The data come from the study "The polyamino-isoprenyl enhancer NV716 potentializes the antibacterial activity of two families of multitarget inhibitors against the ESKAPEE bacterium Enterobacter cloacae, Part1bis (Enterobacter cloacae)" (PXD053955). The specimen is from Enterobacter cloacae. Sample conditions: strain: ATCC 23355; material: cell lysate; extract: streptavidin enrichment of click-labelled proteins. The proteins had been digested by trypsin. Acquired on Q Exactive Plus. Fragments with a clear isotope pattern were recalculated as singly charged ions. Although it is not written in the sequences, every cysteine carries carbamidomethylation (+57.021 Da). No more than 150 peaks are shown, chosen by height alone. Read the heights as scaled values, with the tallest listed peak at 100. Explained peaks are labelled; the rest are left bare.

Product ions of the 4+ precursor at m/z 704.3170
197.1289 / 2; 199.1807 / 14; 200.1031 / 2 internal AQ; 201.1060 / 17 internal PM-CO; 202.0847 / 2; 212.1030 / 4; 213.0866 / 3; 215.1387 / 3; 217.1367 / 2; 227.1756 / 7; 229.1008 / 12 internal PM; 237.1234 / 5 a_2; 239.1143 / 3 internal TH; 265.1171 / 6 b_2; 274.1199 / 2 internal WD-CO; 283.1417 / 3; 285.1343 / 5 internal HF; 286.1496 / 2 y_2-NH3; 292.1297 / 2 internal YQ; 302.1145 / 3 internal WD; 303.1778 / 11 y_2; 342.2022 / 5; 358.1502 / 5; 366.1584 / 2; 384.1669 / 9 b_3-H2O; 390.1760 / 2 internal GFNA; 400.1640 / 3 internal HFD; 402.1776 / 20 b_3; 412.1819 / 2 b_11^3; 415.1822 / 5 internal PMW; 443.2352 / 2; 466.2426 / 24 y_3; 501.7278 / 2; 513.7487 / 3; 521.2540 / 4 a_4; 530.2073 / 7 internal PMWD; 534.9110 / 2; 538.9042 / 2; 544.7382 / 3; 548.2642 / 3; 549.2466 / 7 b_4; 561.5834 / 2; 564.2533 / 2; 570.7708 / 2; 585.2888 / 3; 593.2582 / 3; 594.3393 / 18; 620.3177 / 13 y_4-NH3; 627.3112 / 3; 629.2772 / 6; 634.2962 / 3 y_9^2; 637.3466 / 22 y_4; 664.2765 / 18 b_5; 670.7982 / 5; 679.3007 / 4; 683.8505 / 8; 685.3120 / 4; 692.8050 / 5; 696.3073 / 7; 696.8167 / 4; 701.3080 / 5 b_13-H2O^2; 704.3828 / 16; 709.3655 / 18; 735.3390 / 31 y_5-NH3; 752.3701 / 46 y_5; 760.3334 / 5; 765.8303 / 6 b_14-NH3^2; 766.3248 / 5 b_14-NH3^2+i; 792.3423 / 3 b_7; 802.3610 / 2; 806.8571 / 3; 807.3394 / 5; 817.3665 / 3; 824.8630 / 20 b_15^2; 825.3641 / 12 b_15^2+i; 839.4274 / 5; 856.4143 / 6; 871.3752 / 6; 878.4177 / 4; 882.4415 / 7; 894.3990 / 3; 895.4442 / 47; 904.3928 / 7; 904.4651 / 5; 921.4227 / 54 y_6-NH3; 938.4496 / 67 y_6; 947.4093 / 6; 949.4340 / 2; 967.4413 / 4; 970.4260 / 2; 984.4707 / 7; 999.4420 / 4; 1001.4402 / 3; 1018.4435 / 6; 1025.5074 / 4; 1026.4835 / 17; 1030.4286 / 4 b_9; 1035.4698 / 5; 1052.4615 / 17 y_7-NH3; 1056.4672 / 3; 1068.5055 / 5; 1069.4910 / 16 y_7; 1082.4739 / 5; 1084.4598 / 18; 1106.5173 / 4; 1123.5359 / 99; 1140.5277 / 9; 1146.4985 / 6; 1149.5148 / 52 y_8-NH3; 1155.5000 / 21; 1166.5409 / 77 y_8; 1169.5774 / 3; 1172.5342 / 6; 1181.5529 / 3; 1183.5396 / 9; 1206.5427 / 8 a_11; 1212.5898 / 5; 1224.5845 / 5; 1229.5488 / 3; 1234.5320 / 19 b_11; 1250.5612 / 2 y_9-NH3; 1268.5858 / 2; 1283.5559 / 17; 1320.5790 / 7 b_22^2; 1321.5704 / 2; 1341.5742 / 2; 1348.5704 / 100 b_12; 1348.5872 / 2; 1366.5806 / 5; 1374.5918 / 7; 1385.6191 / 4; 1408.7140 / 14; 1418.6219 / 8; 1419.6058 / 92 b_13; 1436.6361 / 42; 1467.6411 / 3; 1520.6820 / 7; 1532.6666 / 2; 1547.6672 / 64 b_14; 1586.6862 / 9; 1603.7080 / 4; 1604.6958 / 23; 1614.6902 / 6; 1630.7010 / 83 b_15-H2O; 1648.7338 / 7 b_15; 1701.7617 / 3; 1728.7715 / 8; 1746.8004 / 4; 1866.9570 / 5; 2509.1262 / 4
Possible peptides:
  YTHFDAGTHGFNAQTPMWDK(+43.01)YQR: 0.90
Modifications: carbamylation on K20 | Molecular formula: C126H172N36O37S | Precursor error: -0.6 ppm | Bond coverage: 18 of 22 | Measured neutral mass: 2813.239 Da | Stretches of unproven order: Y1-T2, A6-G7, T8-H9, G10-F11